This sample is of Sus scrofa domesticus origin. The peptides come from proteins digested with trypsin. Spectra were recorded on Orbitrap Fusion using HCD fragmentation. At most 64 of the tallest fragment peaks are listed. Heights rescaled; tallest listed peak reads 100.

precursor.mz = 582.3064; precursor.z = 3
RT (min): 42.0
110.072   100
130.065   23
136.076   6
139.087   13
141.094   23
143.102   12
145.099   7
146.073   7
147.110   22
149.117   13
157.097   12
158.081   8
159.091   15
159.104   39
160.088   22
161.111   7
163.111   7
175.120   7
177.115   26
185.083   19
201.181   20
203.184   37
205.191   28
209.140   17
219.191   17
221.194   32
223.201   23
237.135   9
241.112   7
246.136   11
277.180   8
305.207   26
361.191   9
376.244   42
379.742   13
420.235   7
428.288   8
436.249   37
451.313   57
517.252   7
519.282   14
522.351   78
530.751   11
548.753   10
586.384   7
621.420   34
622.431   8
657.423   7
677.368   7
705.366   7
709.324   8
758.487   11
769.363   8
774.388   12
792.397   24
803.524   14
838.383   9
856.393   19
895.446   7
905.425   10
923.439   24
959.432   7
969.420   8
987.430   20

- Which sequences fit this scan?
  [+304.2054]-MM[+15.9949]WSMHVAK[+304.2054]
Est. probability: 0.95

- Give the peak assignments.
  110.072 is immonium H, 522.351 is y2+, 451.313 is y1+, 436.249 is b1+, 621.420 is y3+, 923.439 is b5-CH4SO+, 792.397 is b4-CH4SO+, 987.430 is b5+, 856.393 is b4+, 159.091 is immonium W, 519.282 is b2-CH4SO+, 379.742 is y4++, 838.383 is b4-H2O+, 969.420 is b5-H2O+, 769.363 is b3+, 705.366 is b3-CH4SO+, 959.432 is a5+

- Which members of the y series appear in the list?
  y1, y2, y3 and y4.

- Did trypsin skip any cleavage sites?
  Missed cleavages: none.

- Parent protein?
  Nebulin isoform 3 (A0A481BBQ7), residues 2545 to 2553 (other genes whose proteins hold it: 42).